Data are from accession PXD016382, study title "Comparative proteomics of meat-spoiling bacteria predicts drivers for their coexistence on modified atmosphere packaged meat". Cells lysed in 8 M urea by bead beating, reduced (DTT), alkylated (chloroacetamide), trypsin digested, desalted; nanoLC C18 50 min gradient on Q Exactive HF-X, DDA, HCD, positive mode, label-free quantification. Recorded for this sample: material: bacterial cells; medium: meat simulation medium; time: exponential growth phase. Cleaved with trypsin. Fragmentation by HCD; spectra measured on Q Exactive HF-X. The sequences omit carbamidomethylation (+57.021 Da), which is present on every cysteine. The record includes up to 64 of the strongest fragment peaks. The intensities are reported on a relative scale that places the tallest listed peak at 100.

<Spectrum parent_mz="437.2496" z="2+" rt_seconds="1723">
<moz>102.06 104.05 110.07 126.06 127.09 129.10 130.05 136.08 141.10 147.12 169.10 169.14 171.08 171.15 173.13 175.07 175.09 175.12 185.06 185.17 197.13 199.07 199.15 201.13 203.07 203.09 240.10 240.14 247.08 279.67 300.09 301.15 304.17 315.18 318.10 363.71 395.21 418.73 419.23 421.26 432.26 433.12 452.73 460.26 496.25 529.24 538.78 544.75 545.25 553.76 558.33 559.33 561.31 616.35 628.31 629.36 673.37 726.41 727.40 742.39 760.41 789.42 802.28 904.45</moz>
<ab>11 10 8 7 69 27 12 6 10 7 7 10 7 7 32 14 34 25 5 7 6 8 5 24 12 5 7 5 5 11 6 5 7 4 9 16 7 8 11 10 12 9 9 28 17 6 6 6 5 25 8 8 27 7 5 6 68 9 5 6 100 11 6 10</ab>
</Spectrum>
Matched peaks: 175.12 (y1), 304.17 (y2), 460.26 (y4), 559.33 (y5), 616.35 (y6), 673.37 (y7), 760.41 (y8), 201.13 (b2), 742.39 (y8-18), 240.14 (b3-18), 173.13 (a2), 301.15 (int. SGGV), 102.06 (imm. E)
Top hit: ISGGVGVER
Confidence in the match: tentative, 60%
Other candidates: LSGGVGVER [speculative, 35%]
The I/L forms fit the peaks equally well.
Observed mass: 872.485 Da